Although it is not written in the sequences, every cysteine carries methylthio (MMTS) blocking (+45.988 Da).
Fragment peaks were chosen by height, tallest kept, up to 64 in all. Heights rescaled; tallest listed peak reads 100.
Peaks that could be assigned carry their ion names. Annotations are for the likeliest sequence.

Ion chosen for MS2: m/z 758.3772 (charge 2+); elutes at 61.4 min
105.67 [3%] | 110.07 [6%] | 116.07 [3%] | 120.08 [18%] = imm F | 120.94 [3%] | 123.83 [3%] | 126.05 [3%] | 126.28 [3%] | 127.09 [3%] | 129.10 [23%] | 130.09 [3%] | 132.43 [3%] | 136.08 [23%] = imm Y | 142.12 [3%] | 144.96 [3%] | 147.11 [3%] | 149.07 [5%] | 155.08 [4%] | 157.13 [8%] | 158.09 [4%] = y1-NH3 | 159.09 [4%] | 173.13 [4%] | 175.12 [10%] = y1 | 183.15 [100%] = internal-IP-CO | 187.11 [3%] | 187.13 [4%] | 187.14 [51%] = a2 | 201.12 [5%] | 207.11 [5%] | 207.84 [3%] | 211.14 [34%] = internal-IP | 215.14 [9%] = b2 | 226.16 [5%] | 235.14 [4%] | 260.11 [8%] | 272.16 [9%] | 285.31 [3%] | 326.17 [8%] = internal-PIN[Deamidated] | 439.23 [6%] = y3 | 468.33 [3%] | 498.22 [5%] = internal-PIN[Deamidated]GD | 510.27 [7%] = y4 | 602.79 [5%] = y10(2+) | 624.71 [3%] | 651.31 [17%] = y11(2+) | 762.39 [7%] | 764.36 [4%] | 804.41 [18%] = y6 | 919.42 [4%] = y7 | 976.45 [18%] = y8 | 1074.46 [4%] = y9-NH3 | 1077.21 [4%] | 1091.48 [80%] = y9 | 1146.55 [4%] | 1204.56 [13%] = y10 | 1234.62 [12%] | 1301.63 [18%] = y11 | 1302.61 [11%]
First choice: TIPIN[Deamidated]GDFFAYTR (very high)
Modified residues: deamidation on N5 | Theoretical neutral mass: 1514.7405 Da | Error: -0.5 ppm | Intensity explained: 71% | Backbone bonds with an ion: 9 of 12 | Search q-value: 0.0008 | Taxon: Diaphorina citri | Precursor neutral mass: 1514.740 Da

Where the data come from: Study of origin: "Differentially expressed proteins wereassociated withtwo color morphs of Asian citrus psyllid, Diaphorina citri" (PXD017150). The sample under study is from Diaphorina citri. Enzyme used for proteolysis: trypsin. Mass spectrometer used: Q Exactive.